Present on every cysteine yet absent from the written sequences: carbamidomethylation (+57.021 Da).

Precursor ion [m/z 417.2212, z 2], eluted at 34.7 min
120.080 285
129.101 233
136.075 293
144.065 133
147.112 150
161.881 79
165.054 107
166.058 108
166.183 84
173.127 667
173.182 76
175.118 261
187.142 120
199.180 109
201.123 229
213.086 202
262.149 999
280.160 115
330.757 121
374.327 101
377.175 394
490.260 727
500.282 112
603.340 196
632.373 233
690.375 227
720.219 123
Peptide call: (ac)-TSLIDSR [0.99]
PTMs: acetylation on the N-terminus
Molecular formula: C34H60N10O14
Monoisotopic mass: 832.4290 Da
Error: -1.4 ppm
Bond coverage: 6 of 6
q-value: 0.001
Source protein: C2H2-type domain-containing protein (CELE_F57C9.4, H2KYD4)
Species: Caenorhabditis elegans
Observed mass: 832.428 Da
Stretches of unproven order: none
Ion assignments: 175.12 -> y1, 262.15 -> y2, 377.18 -> y3, 490.26 -> y4, 603.34 -> y5, 690.38 -> y6, 144.07 -> b1, 213.09 -> b2-H2O, 173.13 -> internal-SL-CO, 201.12 -> internal-SL

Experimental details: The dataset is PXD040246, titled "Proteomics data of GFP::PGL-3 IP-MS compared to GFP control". This one is from Caenorhabditis elegans. The sample: material: embryos; treatment: heat stress (26 °C); extract: GFP-Trap immunoprecipitation. The protease used was trypsin. Acquired on Orbitrap Exploris 480 with HCD.